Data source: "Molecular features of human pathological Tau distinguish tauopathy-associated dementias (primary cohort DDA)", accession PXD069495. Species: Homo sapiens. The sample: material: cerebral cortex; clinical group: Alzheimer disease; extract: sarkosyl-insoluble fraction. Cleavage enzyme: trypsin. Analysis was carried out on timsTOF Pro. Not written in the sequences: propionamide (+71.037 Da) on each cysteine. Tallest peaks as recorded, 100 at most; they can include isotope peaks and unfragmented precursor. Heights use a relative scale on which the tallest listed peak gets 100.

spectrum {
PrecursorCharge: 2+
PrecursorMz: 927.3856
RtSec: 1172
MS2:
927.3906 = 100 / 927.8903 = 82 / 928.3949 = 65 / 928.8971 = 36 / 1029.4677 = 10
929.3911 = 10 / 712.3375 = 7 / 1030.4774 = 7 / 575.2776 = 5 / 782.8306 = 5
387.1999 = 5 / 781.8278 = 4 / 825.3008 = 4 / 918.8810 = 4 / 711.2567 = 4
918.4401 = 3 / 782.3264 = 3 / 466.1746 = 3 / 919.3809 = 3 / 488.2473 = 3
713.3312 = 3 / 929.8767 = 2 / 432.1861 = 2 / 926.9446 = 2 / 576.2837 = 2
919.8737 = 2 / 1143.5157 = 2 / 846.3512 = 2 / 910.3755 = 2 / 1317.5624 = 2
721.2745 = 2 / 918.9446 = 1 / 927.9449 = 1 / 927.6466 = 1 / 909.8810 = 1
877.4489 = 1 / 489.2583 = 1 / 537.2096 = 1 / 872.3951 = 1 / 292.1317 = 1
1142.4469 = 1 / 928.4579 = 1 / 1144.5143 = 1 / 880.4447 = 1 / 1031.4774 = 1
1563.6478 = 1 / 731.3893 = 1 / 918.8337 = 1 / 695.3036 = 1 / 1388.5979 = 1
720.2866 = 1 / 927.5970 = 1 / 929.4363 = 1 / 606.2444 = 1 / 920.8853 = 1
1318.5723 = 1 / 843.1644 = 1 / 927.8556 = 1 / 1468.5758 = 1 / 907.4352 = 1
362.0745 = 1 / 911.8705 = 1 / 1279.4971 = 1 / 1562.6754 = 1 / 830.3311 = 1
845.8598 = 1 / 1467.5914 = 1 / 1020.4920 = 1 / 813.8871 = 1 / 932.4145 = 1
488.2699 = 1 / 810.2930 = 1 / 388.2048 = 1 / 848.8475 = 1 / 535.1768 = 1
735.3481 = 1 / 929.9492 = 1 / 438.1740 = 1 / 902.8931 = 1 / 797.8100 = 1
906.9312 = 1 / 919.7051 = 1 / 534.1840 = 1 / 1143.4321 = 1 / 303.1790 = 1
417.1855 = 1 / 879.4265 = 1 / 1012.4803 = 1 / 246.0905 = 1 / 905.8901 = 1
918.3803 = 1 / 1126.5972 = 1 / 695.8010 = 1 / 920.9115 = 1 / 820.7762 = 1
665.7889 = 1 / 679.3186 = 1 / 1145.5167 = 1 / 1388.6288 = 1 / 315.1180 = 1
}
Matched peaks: 387.1999 = y3+; 488.2473 = y4+; 575.2776 = y5+; 712.3375 = y6+; 932.4145 = y8+; 1029.4677 = y9+; 1143.5157 = y10+; 1317.5624 = y11+; 1388.5979 = y12+; 1562.6754 = y13+; 781.8278 = y13++; 845.8598 = y14++; 292.1317 = b2+; 466.1746 = b3+; 537.2096 = b4+; 711.2567 = b5+; 825.3008 = b6+; 1142.4469 = b9+; 1279.4971 = b10+; 1467.5914 = b12+; 782.8306 = b13++; 695.3036 = y6-NH3+; 438.1740 = a3+; 918.3803 = prec-H2O++; 918.8810 = prec-NH3++; 927.3906 = prec++; 246.0905 = int. CA; 432.1861 = int. NPGY; 534.1840 = int. CACN; 388.2048 = y3+ isotope; 576.2837 = y5+ isotope; 782.3264 = y13++ isotope; 919.3809 = prec-NH3++ isotope; 1030.4774 = y9+ isotope; 1031.4774 = y9+ 2nd isotope; 1144.5143 = y10+ isotope; 1145.5167 = y10+ 2nd isotope; 1318.5723 = y11+ isotope
Leading candidate: YQCACNPGYHSTPDR
Certainty: 99%
Could also be: none
Calculated mass: 1852.7621 Da; Precursor error: -2.9 ppm; Cleavages seen: 12 of 14; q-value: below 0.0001; Order not fixed by the main ion series: G8-Y9, D14-R15